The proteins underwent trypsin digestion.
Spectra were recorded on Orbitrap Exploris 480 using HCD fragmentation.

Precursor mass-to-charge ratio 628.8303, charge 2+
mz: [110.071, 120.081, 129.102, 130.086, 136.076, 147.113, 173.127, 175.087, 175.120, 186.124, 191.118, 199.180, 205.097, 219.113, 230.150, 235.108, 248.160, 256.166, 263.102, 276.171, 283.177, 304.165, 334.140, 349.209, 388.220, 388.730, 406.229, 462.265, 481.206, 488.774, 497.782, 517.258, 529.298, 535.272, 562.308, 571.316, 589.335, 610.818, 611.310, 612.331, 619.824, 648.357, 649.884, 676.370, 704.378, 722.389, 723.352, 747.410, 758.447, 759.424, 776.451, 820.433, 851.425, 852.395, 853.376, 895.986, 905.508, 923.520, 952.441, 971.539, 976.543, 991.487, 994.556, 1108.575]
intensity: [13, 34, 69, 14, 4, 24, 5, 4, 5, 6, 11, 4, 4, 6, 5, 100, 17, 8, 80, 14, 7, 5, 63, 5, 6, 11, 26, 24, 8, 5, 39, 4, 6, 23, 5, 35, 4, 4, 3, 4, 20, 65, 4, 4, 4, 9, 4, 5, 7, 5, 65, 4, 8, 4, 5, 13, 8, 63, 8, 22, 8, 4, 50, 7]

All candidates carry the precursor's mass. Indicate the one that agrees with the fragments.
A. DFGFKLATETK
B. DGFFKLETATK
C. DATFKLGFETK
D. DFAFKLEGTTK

The peptide is DFAFKLEGTTK (D). Per candidate, the matched b and y ions number 6 for A, 3 for B, 4 for C and 18 for D.

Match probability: 0.99
What each peak is: imm. F = 120.081 | y1-H2O = 129.102 | y1-NH3 = 130.086 | y1 = 147.113 | int FA-CO = 191.118 | int FA = 219.113 | y2-H2O = 230.150 | a2 = 235.108 | y2 = 248.160 | b2 = 263.102 | int FK = 276.171 | b3 = 334.140 | y3 = 349.209 | y4-H2O = 388.220 | y7++ = 388.730 | y4 = 406.229 | y8++ = 462.265 | b4 = 481.206 | y9-H2O++ = 488.774 | y9++ = 497.782 | y5-H2O = 517.258 | y5 = 535.272 | y10-H2O++ = 562.308 | y10++ = 571.316 | prec-H2O++ = 619.824 | y6 = 648.357 | b6-H2O = 704.378 | b6 = 722.389 | y7-H2O = 758.447 | y7-NH3 = 759.424 | y7 = 776.451 | b7 = 851.425 | y8-H2O = 905.508 | y8 = 923.520 | y9-H2O = 976.543 | b9-H2O = 991.487 | y9 = 994.556